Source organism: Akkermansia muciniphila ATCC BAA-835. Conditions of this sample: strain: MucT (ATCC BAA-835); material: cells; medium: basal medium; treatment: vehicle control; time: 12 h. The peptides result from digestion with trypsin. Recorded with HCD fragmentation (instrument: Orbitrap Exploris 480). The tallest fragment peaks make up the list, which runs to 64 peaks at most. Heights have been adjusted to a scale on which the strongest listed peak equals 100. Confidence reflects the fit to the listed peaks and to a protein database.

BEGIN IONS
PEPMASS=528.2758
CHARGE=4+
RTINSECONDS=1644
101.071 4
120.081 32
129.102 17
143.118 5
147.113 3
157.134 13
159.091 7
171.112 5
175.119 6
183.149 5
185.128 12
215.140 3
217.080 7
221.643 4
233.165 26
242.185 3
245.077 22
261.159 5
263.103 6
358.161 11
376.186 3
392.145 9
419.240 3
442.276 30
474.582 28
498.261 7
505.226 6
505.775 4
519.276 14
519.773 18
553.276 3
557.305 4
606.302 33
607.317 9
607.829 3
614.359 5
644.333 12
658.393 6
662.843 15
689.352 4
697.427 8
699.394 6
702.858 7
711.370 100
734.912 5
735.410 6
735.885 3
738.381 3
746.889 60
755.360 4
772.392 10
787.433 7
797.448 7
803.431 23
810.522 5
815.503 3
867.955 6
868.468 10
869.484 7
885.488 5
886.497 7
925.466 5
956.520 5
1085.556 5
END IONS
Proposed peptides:
- LFDEIAPLC[Propionamide]AERKGGYTR 75%
Precursor neutral mass: 2109.074 Da
Matched peaks:
* 175.119 = y1
* 553.276 = y5
* 419.240 = y7++
* 519.276 = y9++
* 606.302 = y10++
* 662.843 = y11++
* 711.370 = y12++
* 474.582 = y12+++
* 746.889 = y13++
* 498.261 = y13+++
* 803.431 = y14++
* 867.955 = y15++
* 925.466 = y16++
* 261.159 = b2
* 376.186 = b3
* 505.226 = b4
* 689.352 = b6
* 702.858 = y12-NH3++
* 738.381 = y13-NH3++
* 233.165 = a2
* 157.134 = int(IA-CO)
* 185.128 = int(IA)
* 245.077 = int(DE)
* 263.103 = int(FD)
* 358.161 = int(DEI)
* 392.145 = int(FDE)
* 120.081 = immonium F